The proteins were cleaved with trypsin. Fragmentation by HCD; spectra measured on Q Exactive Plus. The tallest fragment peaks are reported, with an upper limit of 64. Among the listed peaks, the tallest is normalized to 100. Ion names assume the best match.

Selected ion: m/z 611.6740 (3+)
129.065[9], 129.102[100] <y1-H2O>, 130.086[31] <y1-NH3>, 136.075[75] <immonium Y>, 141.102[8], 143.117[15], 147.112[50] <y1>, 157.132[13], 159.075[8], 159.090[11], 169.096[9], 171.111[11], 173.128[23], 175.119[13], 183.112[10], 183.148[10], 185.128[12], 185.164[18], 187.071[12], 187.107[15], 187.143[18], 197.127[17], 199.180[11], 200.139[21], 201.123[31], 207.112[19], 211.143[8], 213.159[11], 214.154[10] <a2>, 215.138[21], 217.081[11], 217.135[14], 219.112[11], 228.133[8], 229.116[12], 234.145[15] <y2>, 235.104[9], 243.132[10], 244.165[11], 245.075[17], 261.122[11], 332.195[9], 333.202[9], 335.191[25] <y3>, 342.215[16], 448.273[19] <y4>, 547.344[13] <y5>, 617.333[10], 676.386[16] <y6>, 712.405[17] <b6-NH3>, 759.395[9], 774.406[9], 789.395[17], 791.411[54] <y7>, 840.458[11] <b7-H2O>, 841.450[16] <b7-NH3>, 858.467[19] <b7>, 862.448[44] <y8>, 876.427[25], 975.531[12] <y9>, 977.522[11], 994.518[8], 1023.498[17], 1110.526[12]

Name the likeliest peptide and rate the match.
QIKPYVELAN(+0.98)EVLTSK, 0.99

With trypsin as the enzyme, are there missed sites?
No missed sites.

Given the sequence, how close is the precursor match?
We calculate m/z 611.6717, so the error is +3.8 ppm.